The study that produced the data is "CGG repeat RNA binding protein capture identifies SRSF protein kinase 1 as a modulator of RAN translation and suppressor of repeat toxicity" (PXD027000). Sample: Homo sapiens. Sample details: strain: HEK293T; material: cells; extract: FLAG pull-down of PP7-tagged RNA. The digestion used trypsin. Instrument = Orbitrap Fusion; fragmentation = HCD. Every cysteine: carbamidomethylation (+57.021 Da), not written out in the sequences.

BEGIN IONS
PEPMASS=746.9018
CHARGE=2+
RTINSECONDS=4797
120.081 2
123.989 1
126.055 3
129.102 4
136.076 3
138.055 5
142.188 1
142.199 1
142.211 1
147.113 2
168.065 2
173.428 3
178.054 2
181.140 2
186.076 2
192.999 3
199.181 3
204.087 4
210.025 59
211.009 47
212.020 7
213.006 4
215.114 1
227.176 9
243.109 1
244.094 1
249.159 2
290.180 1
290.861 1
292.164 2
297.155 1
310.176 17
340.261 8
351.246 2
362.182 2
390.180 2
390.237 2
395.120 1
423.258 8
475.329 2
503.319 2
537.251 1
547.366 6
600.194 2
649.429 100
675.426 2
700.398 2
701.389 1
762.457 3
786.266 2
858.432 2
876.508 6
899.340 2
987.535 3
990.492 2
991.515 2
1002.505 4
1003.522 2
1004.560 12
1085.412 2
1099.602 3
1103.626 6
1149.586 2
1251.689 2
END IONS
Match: GGGAFVQNSQPVAVR(+6) - high, 90%
Modified residues: a heavy SILAC label on R15 | Chemical formula: C58[13C]6H103N21O20 | Precursor mass error: +0.1 ppm | Intensity explained: 13% | From protein: Kinesin-1 heavy chain (KIF5B, P33176) | Taxon: Homo sapiens | Precursor neutral mass: 1491.789 Da | Stretches of unproven order: G1-A4, P11-V12, A13-V14
Peak assignments: F immonium (120.081); y1 (181.140); a4 (215.114); b4 (243.109); y3 (351.246); a5 (362.182); b5 (390.180); y5 (547.366); y6 (675.426); y7 (762.457); y8 (876.508); y9-NH3 (987.535); y9 (1004.560); y10 (1103.626)